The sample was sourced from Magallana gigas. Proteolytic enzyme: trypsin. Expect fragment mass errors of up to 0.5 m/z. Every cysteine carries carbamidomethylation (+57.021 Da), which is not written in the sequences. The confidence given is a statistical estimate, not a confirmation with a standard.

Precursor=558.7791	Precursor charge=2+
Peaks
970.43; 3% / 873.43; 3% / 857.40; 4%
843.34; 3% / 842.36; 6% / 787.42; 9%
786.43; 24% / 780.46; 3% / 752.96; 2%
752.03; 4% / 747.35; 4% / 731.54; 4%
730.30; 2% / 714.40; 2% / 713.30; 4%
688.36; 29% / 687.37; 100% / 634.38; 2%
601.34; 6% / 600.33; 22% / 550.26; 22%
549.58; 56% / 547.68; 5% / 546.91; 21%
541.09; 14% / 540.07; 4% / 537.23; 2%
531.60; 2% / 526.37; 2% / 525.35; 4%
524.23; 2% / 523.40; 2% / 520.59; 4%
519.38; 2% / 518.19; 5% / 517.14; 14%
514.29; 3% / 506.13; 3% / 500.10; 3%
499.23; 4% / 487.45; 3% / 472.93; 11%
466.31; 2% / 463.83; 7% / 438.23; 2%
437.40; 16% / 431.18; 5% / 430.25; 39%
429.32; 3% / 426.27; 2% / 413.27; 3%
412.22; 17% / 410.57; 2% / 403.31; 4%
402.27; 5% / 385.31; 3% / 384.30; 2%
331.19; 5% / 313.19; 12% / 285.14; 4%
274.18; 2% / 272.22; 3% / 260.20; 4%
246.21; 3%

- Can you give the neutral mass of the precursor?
  Using (m/z − 1.00728) × 2, the mass is 1115.544 Da.

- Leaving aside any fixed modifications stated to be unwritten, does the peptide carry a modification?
  Modifications to report: none.

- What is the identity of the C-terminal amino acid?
  K = lysine.

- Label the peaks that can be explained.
  260.20 y2, 600.33 y5, 687.37 y6, 786.43 y7, 472.93 y9^2, 331.19 b4, 430.25 b5, 517.14 b6, 970.43 b10, 313.19 b4-18, 412.22 b5-18, 499.23 b6-18, 549.58 p-18^2, 413.27 b5-18 M+1, 431.18 b5 M+1, 518.19 b6 M+1, 601.34 y5 M+1, 688.36 y6 M+1, 787.42 y7 M+1

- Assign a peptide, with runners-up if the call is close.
  GDSAVSPDQLK
Match confidence: 99%

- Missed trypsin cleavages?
  No missed sites.

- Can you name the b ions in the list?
  b4, b5, b6 and b10.

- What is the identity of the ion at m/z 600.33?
  The peak at m/z 600.33 is the ion y5, which here means the last 5 residues (PDQLK), charge 1+.

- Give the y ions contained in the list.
  y2, y5, y6, y7 and y9.